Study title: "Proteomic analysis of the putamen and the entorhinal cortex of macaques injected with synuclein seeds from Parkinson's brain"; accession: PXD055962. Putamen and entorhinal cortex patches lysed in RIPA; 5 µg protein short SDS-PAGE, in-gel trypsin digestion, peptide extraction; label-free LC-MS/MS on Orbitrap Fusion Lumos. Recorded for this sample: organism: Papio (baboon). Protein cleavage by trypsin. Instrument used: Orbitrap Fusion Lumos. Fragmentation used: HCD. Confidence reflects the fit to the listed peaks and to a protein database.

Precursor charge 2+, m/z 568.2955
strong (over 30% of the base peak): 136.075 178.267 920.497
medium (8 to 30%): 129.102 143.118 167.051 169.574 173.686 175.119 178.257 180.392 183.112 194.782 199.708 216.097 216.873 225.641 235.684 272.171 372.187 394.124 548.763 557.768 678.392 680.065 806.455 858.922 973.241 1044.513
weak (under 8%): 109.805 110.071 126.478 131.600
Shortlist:
- SQNQQYLVR - 99%
Mods: none
Theoretical neutral mass: 1134.5782 Da
Error: -1.5 ppm
Intensity explained: 27%
Backbone bonds with an ion: 4 of 8
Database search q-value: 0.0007
Fragment ions: 136.075 immonium Y; 175.119 y1; 216.097 b2; 678.392 y5; 806.455 y6; 920.497 y7